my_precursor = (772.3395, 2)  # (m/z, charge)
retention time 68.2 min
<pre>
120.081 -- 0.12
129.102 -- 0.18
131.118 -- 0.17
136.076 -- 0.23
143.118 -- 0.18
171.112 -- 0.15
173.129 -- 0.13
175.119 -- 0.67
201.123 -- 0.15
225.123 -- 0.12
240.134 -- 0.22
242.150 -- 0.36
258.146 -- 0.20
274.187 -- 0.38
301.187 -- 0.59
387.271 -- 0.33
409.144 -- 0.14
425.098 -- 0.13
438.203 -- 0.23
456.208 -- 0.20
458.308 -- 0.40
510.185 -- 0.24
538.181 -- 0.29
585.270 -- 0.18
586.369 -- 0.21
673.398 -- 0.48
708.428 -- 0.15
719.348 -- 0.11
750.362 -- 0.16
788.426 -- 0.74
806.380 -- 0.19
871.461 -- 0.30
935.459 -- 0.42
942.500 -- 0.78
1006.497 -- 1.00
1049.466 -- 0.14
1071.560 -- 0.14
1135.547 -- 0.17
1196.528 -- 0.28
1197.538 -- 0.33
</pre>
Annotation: 1006.497 = y9, 942.500 = y9-CH4SO, 788.426 = y7, 175.119 = y1, 673.398 = y6, 935.459 = y8, 458.308 = y4, 274.187 = y2, 387.271 = y3, 871.461 = y8-CH4SO, 538.181 = b5, 510.185 = a5, 240.134 = b3-H2O, 586.369 = y5, 258.146 = b3, 1135.547 = y10, 201.123 = b2, 425.098 = internal SGC[Trioxidation]E, 173.129 = a2
Candidate: LSGC[Trioxidation]EAM[Oxidation]DSQALVR (prob. 0.90)
PTMs: trioxidation on C4 and oxidation on M7
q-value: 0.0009
Source protein: Acylcarnitine hydrolase (Ces2c, Q91WG0)
Neutral mass: 1542.664 Da
Order not shown by the fragments: L1-S2

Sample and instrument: The sample originates from Mus musculus. The sample: genotype: wild type; material: kidney; extract: integral membrane fraction (carbonate-extracted); time: adult. Cleaved with trypsin.